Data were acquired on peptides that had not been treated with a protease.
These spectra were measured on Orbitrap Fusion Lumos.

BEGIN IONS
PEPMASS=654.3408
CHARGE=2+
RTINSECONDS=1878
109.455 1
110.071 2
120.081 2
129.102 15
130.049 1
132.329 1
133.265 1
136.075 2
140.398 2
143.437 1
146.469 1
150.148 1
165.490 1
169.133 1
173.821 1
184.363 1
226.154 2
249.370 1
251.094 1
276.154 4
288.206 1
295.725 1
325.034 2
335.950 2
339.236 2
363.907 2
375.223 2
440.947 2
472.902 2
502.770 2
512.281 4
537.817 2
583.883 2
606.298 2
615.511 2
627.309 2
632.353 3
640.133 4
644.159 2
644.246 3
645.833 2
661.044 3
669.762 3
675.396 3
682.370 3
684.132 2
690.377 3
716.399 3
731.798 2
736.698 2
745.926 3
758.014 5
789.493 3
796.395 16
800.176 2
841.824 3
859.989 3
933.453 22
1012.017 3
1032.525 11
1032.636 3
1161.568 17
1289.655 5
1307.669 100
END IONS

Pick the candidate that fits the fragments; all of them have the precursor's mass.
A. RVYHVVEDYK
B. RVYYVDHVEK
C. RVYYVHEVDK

(B)
In terms of matched b and y ions, the counts are 1 for A, 8 for B and 2 for C.

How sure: 0.99
Peak assignments: immonium H at 110.071; y1-H2O at 129.102; immonium Y at 136.075; y2 at 276.154; y3 at 375.223; y4 at 512.281; y5 at 627.309; precursor-NH3²⁺ at 645.833; b6 at 796.395; b7 at 933.453; b8 at 1032.525; b9 at 1161.568; precursor at 1307.669